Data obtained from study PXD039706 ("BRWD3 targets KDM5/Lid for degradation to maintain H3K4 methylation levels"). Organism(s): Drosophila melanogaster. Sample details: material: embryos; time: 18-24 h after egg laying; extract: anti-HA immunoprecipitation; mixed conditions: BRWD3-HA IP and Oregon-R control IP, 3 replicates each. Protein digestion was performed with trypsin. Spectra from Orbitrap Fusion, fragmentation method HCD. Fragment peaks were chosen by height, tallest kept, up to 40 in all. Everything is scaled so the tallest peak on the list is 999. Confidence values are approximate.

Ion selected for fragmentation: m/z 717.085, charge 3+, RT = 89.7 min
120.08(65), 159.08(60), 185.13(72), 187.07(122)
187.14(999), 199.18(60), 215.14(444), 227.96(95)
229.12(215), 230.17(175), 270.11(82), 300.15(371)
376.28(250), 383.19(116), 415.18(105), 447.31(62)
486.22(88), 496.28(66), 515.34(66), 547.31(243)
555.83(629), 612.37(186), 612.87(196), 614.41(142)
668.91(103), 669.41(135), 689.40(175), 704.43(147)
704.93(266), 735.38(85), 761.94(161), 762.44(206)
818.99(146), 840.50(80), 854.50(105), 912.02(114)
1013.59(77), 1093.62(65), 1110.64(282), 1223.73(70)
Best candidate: TLIDALDAILPPARPTDK[TMT6plex] (prob. 0.99)
PTMs: a TMT 6/10/11-plex tag on K18
Molecular formula: C94[13C]4H166N23[15N]O29
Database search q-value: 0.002
Protein: Elongation factor 1-alpha 1 (eEF1alpha1, P08736)
Position in protein: 227-244
Protein's organism: Drosophila melanogaster
Fragment assignments: {"159.08": "internal DA-CO", "185.13": "internal AL", "187.07": "internal DA", "187.14": "a2", "215.14": "b2", "229.12": "internal ID", "230.17": "tag ion", "300.15": "internal IDA", "376.28": "y1", "415.18": "internal DALD", "496.28": "b5-H2O", "547.31": "y8-NH3²⁺", "555.83": "y8²⁺", "612.37": "y9²⁺", "612.87": "y9²⁺+i", "668.91": "y10²⁺", "669.41": "y10²⁺+i", "689.40": "y4", "704.43": "y11²⁺", "761.94": "y12²⁺", "762.44": "y12²⁺+i", "1013.59": "y7", "1093.62": "y8-NH3", "1110.64": "y8", "1223.73": "y9"}